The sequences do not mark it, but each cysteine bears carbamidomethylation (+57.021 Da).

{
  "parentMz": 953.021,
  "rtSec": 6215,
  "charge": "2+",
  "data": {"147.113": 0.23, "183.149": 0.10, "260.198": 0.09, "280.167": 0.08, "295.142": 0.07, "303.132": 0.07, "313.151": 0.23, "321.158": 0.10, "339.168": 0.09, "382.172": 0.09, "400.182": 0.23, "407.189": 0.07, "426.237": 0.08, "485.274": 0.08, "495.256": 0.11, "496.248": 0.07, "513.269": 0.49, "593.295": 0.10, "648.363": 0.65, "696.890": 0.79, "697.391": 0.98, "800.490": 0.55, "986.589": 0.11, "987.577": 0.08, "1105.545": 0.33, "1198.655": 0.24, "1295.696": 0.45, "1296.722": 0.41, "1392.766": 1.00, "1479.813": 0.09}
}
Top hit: LPSQSPPPDSVPASTALIK, fairly confident
Calculated mass: 1904.0255 Da
Bonds covered: 8 of 18
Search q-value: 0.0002
Observed mass: 1904.027 Da
Order not fixed by the main ion series: L1-Q4, P8-D9, S10-V11, P12-L17
Identified fragments: y14 (1392.766), y14(2+) M+1 (697.391), y14(2+) (696.890), y13(2+) (648.363), y8 (800.490), b5 (513.269), y13 (1295.696), b11 (1105.545), y12 (1198.655), internal PSQ (313.151), y1 (147.113), internal PSQS (400.182), y10 (986.589), b5-18 (495.256), b6-17 (593.295), a2 (183.149), y15 (1479.813), y2 (260.198), b4 (426.237), a5 (485.274), b3-18 (280.167), internal PSQ-18 (295.142), internal SQS (303.132), b5-17 (496.248)

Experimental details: Digestion protease: trypsin. The experiment used Q Exactive as its mass spectrometer.